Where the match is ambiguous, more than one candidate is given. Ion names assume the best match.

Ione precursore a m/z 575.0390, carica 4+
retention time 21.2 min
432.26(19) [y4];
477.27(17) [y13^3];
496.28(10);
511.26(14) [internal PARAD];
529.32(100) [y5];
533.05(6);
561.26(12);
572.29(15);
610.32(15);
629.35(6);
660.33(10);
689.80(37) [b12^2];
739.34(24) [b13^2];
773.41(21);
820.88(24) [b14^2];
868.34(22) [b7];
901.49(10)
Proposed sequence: [Carbamidomethyl]-SHENIDDPARADVYKPSLGR - long shot, 15%; alternatively SH[Carbamidomethyl]ENIDDPARADVYKPSLGR - long shot, 10%; alternatively SHE[Carbamidomethyl]NIDDPARADVYKPSLGR - long shot, 5%
The doubt is over which residue is modified.
Measured neutral mass: 2296.127 Da

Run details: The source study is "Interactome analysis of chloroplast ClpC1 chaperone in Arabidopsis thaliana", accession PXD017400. Material from Arabidopsis thaliana was analysed. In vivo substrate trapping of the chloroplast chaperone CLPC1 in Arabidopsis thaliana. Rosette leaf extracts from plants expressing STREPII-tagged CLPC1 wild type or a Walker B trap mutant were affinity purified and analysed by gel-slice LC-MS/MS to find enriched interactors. Sample details: material: rosette leaf, StrepTactin affinity eluate. Proteolysis was carried out with trypsin. Acquisition was done on Q Exactive.